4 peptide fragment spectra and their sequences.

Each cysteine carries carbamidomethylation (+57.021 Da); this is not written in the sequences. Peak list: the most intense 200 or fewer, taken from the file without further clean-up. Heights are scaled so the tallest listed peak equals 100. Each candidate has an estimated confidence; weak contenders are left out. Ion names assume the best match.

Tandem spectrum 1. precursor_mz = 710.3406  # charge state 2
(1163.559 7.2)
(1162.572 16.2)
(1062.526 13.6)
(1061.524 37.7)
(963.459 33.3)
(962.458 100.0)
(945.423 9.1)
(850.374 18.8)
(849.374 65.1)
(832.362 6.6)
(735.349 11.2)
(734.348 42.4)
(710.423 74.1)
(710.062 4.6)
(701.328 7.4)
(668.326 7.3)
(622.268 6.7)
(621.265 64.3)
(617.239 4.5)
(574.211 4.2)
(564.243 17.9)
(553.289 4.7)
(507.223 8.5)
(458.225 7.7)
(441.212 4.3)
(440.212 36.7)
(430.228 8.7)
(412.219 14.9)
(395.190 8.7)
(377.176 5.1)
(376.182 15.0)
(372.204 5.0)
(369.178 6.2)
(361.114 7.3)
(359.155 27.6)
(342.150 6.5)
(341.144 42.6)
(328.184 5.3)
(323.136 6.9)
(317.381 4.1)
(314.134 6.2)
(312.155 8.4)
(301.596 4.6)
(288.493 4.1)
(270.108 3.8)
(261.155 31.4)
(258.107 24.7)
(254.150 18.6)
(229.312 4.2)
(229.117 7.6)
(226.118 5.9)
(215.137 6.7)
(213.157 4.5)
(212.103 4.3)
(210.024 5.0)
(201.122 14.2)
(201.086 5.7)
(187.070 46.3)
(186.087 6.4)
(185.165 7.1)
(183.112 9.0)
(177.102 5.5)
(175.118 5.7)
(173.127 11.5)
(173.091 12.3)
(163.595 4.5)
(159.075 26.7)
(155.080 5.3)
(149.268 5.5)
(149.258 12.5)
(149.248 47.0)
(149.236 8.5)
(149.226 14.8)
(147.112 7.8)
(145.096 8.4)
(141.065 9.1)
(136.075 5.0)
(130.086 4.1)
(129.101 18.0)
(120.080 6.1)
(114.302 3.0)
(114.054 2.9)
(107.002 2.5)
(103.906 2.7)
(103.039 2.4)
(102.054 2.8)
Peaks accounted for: y1 +K = 147.112, y2 +N = 261.155, y3 +D = 376.182, y4 +M = 507.223, y5 +G = 564.243, y6 +G = 621.265, y7 +I = 734.348, y8 +D = 849.374, y9 +I = 962.458, y10 +V = 1061.524, y11 +T = 1162.572, b2 +GE = 187.070, b3 +A = 258.107, b4 +T = 359.155, b5 +V = 458.225, y1-H2O = 129.101, y1-NH3 = 130.086, y9-NH3 = 945.423, b4-H2O = 341.144, b5-H2O = 440.212, b7-H2O = 668.326, a2 = 159.075, a5 = 430.228, internal-AT-CO = 145.096, internal-AT-H2O = 155.080, internal-AT = 173.091, internal-TV-CO = 173.127, internal-TV-H2O = 183.112, internal-EA = 201.086, internal-TV = 201.122, internal-ID = 229.117, internal-VID = 328.184, internal-MDN = 361.114, Imm-E = 102.054, b4-H2O iso1 = 342.150, b5-H2O iso1 = 441.212, y6 iso1 = 622.268, y7 iso1 = 735.349, y8 iso1 = 850.374, y9 iso1 = 963.459, y10 iso1 = 1062.526
Putative IDs:
- GEATVIDIGGMDNK, 0.99
Modified residues: none; Monoisotopic mass: 1418.6711 Da; Mass error: -3.2 ppm; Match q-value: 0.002; Neutral mass: 1418.667 Da

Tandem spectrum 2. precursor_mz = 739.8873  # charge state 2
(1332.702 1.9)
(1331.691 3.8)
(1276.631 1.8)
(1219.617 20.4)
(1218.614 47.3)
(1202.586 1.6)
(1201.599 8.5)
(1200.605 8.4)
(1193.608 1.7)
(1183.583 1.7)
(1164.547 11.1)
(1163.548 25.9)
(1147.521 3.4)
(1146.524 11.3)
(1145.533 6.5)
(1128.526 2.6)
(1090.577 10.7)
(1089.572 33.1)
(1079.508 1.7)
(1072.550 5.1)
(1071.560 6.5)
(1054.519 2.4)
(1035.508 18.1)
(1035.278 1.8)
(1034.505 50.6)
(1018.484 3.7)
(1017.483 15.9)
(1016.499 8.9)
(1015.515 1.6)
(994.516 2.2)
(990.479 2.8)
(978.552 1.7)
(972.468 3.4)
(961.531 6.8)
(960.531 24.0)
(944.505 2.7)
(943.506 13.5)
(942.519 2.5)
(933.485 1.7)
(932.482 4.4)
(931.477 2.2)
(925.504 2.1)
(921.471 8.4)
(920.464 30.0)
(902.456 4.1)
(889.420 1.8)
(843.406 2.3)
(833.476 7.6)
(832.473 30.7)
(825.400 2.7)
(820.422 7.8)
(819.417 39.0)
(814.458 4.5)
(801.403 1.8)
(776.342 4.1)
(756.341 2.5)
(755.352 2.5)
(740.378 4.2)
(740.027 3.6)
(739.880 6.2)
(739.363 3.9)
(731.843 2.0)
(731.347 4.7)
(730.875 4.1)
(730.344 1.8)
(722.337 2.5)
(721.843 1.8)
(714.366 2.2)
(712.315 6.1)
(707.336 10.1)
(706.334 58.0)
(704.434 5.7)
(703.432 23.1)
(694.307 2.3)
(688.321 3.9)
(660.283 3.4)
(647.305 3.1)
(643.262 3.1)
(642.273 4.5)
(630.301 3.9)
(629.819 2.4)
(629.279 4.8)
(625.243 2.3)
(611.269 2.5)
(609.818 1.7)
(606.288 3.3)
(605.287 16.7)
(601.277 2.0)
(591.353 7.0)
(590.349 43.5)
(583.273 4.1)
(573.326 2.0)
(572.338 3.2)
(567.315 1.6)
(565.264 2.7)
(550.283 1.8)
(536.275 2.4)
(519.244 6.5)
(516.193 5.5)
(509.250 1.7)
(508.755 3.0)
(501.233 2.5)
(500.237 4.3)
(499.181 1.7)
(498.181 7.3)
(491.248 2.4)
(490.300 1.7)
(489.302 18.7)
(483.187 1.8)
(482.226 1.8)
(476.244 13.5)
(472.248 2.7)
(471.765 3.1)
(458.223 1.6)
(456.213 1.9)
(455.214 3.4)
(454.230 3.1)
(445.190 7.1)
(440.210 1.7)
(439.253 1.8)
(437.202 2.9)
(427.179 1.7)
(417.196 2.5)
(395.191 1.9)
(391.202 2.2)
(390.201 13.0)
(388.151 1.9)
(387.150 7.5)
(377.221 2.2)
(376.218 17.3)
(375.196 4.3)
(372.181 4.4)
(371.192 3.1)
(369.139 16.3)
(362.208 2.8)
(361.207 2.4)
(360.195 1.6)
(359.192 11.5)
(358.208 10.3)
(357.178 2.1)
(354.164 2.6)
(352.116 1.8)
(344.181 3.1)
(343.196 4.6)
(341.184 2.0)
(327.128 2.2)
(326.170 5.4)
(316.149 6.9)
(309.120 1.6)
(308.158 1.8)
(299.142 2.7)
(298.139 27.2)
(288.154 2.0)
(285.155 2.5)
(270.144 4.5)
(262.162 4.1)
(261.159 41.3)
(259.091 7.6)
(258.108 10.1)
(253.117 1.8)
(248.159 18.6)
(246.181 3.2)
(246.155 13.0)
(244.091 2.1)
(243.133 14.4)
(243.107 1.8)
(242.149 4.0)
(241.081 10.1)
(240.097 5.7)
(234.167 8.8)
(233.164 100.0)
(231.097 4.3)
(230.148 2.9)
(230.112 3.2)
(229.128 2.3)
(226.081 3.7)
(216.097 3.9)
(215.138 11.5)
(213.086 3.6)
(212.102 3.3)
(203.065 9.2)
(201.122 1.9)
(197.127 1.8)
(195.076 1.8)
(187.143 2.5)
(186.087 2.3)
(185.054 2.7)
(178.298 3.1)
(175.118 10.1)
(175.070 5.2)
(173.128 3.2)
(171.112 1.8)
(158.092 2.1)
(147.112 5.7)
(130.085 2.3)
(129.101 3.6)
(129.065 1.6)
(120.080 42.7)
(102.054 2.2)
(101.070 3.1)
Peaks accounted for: y1 +K = 147.112, y2 +T = 248.159, y3 +Q = 376.218, y4 +L = 489.302, y5 +T = 590.349, y6 +I = 703.432, y7 +E = 832.473, y8 +Q = 960.531, y9 +E = 1089.572, y10 +E = 1218.614, y10++ = 609.818, y11 +L = 1331.691, b2 +FL = 261.159, b3 +E = 390.201, b4 +E = 519.244, b5 +Q = 647.305, b6 +E = 776.342, b7 +I = 889.420, b8 +T = 990.479, y1-H2O = 129.101, y1-NH3 = 130.085, y2-H2O = 230.148, y3-H2O = 358.208, y3-NH3 = 359.192, y5-H2O = 572.338, y5-NH3 = 573.326, y7-H2O = 814.458, y8-H2O = 942.519, y8-NH3 = 943.506, y8-H2O++ = 471.765, y9-H2O = 1071.560, y9-NH3 = 1072.550, y10-H2O = 1200.605, y10-NH3 = 1201.599, b4-H2O = 501.233, b8-H2O = 972.468, a2 = 233.164, a3 = 362.208, a4 = 491.248, precursor-H2O++ = 730.875, internal-IT-CO = 187.143, internal-IT-H2O = 197.127, internal-QT-H2O = 212.102, internal-IT = 215.138, internal-QT = 230.112, internal-EE-CO = 231.097, internal-EQ-H2O = 240.097, internal-EE-H2O = 241.081, internal-LQ = 242.149, internal-LE = 243.133, internal-EQ = 258.108, internal-EE = 259.091, internal-EIT-H2O = 326.170, internal-TLQ = 343.196, internal-EIT = 344.181, internal-EEQ-H2O = 369.139, internal-QEI = 371.192, internal-EEQ = 387.150, internal-LEEQ = 500.237, internal-EEQE = 516.193, Imm-Q = 101.070, Imm-E = 102.054, Imm-F = 120.080, a2 iso1 = 234.167, b2 iso1 = 262.162, y3-NH3 iso1 = 360.195, y3 iso1 = 377.221, internal-EEQ iso1 = 388.151, b3 iso1 = 391.202, y5 iso1 = 591.353, y6 iso1 = 704.434, y7 iso1 = 833.476, y8-NH3 iso1 = 944.505, y8 iso1 = 961.531, y9 iso1 = 1090.577, y10 iso1 = 1219.617, y11 iso1 = 1332.702
Putative IDs:
- FLEEQEITLQTK, 0.99
Modified residues: none; Monoisotopic mass: 1477.7664 Da; Mass error: -4.3 ppm; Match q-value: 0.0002; Neutral mass: 1477.760 Da
Apparently also in the isolation window: DSLENTLTETEAR (2+), giving y1 = 175.118, b2 = 203.065, y2 = 246.155, b3 = 316.149, y3 = 375.196, b4 = 445.190, y4 = 476.244, y5 = 605.287, b6 = 660.283, y6 = 706.334, y7 = 819.417, y8 = 920.464, y9 = 1034.505, y10 = 1163.548, y11 = 1276.631

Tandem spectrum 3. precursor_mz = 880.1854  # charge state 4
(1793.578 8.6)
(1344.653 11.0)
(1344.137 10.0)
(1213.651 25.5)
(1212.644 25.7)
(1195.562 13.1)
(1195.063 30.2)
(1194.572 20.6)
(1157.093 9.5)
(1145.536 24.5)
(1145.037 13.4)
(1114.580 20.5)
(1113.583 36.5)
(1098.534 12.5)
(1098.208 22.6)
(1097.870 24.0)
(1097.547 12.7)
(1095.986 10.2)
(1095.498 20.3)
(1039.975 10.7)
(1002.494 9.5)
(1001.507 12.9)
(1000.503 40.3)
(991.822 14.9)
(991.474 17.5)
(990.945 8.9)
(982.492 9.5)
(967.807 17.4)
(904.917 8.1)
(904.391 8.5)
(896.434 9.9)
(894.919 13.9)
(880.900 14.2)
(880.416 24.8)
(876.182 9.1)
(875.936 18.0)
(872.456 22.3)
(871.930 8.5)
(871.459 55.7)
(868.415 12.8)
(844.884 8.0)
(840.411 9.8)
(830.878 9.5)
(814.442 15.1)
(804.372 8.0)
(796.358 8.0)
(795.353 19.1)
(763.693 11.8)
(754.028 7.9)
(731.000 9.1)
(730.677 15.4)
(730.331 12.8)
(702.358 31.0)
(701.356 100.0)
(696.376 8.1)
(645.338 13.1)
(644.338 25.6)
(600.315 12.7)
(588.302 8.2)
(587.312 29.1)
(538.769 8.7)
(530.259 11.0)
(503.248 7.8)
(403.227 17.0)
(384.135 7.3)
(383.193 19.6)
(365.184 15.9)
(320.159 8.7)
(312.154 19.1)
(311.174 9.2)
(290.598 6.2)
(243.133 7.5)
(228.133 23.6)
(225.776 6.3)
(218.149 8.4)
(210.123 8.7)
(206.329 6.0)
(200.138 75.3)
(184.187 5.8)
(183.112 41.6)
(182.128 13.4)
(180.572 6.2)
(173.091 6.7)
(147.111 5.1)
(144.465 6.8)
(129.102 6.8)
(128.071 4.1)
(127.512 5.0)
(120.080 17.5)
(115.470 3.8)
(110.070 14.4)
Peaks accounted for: y1 +K = 147.111, y2 +A = 218.149, y4 +GQ = 403.227, y6 +PS = 587.312, y7 +G = 644.338, y8 +G = 701.356, y9 +I = 814.442, y10 +G = 871.459, y11 +E = 1000.503, y12 +I = 1113.583, y13 +V = 1212.644, y32+++ = 1097.547, b2 +QV = 228.133, y1-H2O = 129.102, y11-H2O = 982.492, b2-H2O = 210.123, b3-H2O = 311.174, b3-NH3 = 312.154, b4-NH3 = 383.193, b5-NH3 = 530.259, b6-H2O = 600.315, b10-H2O++ = 503.248, b11-H2O++ = 538.769, b16-NH3++ = 840.411, b20-NH3++ = 1095.498, b21-NH3++ = 1145.037, b22-NH3++ = 1194.572, b25-NH3++ = 1344.137, a2 = 200.138, precursor-NH3++++ = 875.936, internal-TA = 173.091, internal-IE = 243.133, internal-TAF = 320.159, Imm-H = 110.070, Imm-F = 120.080, y7 iso1 = 645.338, y8 iso1 = 702.358, y10 iso1 = 872.456, precursor-NH3++++ iso1 = 876.182, y11 iso1 = 1001.507, y12 iso1 = 1114.580, b21-NH3++ iso1 = 1145.536, y13 iso1 = 1213.651
Putative IDs:
- QVTAFAPGNHAINFIDEHDEVVIEGIGGPSGQAK, 0.90
Modified residues: none; Monoisotopic mass: 3516.7274 Da; Mass error: -4.2 ppm; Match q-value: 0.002; Protein match: Small ribosomal subunit protein uS12 (rps12, Q6LXI4); Neutral mass: 3516.712 Da

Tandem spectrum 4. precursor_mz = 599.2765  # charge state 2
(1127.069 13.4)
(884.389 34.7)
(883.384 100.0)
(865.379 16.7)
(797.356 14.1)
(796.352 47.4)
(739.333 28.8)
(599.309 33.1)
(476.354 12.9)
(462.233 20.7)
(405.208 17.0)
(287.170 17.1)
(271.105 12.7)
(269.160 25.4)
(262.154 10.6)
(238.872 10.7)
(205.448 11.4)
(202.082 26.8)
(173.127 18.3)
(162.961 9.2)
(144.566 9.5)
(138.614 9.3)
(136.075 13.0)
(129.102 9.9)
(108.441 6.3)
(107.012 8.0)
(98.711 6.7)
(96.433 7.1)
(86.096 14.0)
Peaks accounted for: y5 = 405.208, y6 +G = 462.233, y9 +GGY = 739.333, y10 +G = 796.352, y11 +S = 883.384, b3 +GGS = 202.082, y1-H2O = 129.102, y11-H2O = 865.379, Imm-L/I = 86.096, Imm-Y = 136.075, y10 iso1 = 797.356, y11 iso1 = 884.389
Putative IDs:
- GGSISGGGYGSGGGK, 0.90
Modified residues: none; Monoisotopic mass: 1196.5422 Da; Mass error: -3.1 ppm; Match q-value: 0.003; Protein match: Keratin, type II cytoskeletal 2 epidermal (KRT2, P35908); Neutral mass: 1196.538 Da

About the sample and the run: This one is from Methanococcus maripaludis. Peptides were produced with trypsin as the protease. The measurements were made on Orbitrap Fusion Lumos.